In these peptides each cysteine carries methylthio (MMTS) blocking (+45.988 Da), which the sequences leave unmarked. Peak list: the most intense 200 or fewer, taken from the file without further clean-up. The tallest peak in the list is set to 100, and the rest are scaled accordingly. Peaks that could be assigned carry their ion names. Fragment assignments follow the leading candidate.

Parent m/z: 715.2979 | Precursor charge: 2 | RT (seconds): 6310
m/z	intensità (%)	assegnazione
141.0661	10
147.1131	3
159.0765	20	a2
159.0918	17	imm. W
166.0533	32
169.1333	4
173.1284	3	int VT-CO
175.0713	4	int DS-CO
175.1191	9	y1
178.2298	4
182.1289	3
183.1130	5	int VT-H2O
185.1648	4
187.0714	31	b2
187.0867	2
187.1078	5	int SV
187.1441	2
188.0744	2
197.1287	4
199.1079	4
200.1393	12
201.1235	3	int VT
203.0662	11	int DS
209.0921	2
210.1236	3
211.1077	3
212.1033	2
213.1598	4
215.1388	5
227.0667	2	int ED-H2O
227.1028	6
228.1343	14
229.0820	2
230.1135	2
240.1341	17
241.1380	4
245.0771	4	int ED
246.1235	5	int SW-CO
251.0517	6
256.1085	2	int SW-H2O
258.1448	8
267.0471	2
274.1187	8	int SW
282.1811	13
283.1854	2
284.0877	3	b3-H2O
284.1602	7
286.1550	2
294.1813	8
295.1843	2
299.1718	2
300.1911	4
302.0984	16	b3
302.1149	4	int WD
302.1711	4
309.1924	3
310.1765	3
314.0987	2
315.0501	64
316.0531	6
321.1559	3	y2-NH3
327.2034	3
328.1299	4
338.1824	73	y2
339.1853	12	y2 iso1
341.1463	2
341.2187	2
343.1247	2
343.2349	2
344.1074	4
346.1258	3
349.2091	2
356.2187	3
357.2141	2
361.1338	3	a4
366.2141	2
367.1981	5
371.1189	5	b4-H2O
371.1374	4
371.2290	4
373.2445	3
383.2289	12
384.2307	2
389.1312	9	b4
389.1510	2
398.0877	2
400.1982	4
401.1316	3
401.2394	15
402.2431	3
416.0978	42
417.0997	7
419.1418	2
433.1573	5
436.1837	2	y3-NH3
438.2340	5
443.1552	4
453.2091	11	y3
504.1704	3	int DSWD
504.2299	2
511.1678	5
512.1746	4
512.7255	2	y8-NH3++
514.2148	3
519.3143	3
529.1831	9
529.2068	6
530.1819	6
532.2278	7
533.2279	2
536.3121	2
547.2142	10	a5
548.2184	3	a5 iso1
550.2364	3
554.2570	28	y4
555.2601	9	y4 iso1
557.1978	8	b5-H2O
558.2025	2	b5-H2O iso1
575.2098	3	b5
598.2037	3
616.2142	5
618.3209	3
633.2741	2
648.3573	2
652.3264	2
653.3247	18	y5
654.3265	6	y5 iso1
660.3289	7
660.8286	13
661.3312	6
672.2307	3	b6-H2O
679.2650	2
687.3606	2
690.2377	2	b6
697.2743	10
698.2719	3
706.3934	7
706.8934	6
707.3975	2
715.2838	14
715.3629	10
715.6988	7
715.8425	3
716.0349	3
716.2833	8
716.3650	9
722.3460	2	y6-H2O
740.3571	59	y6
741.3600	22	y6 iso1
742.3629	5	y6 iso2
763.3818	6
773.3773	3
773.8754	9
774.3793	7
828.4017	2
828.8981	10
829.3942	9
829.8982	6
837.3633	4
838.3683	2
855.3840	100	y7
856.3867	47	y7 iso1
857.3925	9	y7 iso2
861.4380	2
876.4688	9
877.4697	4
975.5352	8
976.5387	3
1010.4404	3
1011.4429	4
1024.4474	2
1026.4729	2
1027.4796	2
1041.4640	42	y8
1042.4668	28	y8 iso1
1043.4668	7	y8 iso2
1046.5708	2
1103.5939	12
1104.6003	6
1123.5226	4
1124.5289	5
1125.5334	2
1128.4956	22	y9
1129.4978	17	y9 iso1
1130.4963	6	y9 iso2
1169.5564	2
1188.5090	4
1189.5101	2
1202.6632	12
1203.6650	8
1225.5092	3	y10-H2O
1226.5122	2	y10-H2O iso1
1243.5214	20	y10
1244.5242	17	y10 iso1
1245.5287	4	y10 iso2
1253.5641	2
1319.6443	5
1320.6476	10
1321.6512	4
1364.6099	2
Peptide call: GEDSWDSVTDYR
Confidence: confident
PTMs: none
Molecular formula: C60H84N16O25
Share of listed intensity explained: 49%
Source protein: Ankyrin repeat domain-containing protein 11 (Ankrd11, E9Q4F7)
Protein positions: 858-869
Protein's organism: Mus musculus
Measured neutral mass: 1428.581 Da
Order not shown by the fragments: G1-E2
Another precursor seems to contribute: QVVGAVIDEGLTTK, charge 2, m/z 715.40; its peaks: y1 = 147.11 | b2 = 228.13 | b3 = 327.20 | y3 = 349.21 | y5 = 519.31 | y6 = 648.36 | y7 = 763.38 | y8 = 876.47 | y9 = 975.54 | y10 = 1046.57 | y11 = 1103.59 | y12 = 1202.66

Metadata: This sample is of Mus musculus origin. The sample: strain: TSGFP trophoblast stem cell line; material: trophoblast stem cells; genotype: Tbl1x-3xFlag overexpression; treatment: PD0325901; dose: 3 µM; extract: anti-FLAG co-immunoprecipitation of nuclear extract, on-bead digest; method: Orbitrap Fusion Lumos. Digestion was done with trypsin. The experiment used HCD for fragmentation.